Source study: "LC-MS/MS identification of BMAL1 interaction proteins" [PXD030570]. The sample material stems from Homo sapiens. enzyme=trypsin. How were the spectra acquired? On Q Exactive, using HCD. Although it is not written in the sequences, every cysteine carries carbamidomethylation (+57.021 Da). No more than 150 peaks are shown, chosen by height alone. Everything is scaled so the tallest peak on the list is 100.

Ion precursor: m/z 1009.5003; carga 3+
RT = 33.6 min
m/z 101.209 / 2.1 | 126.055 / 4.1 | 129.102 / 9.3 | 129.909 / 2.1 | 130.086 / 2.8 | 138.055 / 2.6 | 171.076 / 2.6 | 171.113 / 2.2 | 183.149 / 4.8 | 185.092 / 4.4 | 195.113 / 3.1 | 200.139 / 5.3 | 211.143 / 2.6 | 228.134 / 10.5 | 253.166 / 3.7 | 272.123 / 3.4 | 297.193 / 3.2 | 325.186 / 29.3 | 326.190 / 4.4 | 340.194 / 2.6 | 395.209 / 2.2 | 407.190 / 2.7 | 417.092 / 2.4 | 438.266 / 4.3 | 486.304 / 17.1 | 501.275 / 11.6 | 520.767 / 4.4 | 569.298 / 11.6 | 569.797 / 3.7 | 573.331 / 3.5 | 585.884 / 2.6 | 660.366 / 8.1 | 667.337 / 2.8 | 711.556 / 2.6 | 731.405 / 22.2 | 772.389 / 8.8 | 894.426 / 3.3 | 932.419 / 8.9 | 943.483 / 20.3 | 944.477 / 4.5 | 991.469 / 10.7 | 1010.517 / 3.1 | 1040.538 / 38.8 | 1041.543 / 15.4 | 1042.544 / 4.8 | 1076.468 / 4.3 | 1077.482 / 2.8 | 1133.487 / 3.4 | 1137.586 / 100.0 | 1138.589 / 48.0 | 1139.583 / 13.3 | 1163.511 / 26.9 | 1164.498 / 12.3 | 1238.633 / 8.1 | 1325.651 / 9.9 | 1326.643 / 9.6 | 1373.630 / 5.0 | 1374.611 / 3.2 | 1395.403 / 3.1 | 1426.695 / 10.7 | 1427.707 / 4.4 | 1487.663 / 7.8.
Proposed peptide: IRGSSPSSCGSSPLNITSTPPPDASSPGGKK [99%]
Modified residues: only the fixed ones
Formula: C125H208N38O47S
Error: +0.5 ppm
Explained intensity: 87%
Bond coverage: 17 of 30
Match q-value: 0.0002
Source protein: Basic helix-loop-helix ARNT-like protein 1 (BMAL1, O00327)
Residues: 509-539
Taxon: Homo sapiens
Stretches of unproven order: I1-S5, P6-S8, G10-S11, P13-L14, P22-D23, P27-K31
Identified fragments:
ion	m/z
y5	486.304
y6 +S	573.331
y7 +S	660.366
y8 +A	731.405
y10 +PD	943.483
y11 +P	1040.538
y11(2+)	520.767
y12 +P	1137.586
y12(2+)	569.298
y13 +T	1238.633
y14 +S	1325.651
y15 +T	1426.695
b5	501.275
b8 +PSS	772.389
b9 +C	932.419
b11 +GS	1076.468
b12 +S	1163.511
b14 +PL	1373.630
b15 +N	1487.663
y1-H2O	129.102
y1-NH3	130.086
b2-NH3	253.166
b7-H2O	667.337
int PL-CO	183.149
int SP	185.092
int PP	195.113
int LN-CO	200.139
int PL	211.143
int LN	228.134
int SSP	272.123
int PLN	325.186
int PGGK	340.194
int PPPD	407.190
int PLNI	438.266
int PLN M+1	326.190
y12(2+) M+1	569.797
y11 M+1	1041.543
y11 M+2	1042.544
y12 M+1	1138.589
y12 M+2	1139.583
y14 M+1	1326.643
y15 M+1	1427.707